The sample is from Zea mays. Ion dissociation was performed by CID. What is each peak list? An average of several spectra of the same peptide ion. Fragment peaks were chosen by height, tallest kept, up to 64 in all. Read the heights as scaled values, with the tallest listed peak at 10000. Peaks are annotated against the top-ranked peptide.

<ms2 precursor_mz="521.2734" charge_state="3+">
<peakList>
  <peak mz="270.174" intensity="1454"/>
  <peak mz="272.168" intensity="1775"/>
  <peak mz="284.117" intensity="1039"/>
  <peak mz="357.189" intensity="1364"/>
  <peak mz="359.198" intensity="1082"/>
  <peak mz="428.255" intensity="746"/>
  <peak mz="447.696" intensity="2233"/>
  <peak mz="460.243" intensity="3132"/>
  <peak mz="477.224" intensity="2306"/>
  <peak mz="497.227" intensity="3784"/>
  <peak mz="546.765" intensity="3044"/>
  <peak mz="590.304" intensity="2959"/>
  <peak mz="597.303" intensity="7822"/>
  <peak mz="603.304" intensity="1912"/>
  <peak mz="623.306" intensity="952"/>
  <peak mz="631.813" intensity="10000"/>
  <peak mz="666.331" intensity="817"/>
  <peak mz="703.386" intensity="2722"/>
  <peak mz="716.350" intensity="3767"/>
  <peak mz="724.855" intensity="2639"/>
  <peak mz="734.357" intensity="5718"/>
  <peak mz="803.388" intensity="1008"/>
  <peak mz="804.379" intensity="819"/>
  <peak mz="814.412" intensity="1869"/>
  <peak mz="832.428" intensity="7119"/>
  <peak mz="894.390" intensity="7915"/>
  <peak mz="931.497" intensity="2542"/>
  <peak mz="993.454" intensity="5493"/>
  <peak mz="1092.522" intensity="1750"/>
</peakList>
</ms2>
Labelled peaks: 270.174 is GLV internal, 272.168 is y2, 357.189 is b3, 359.198 is y3, 447.696 is y7 2+, 460.243 is y4, 497.227 is y8 2+, 546.765 is y9 2+, 597.303 is y5, 603.304 is y10 2+, 623.306 is y11-NH3 2+, 631.813 is y11 2+, 716.350 is y6-H2O, 724.855 is y12 2+, 734.357 is y6, 894.390 is y7, 993.454 is y8, 1092.522 is y9
Interpretation: LWGLVVC[+57.0215]HHTSPR
Certainty: 99%
Close rivals: n/a
Modifications: carbamidomethylation on C7
Theoretical neutral mass: 1560.7984 Da
Bond coverage: 11 of 12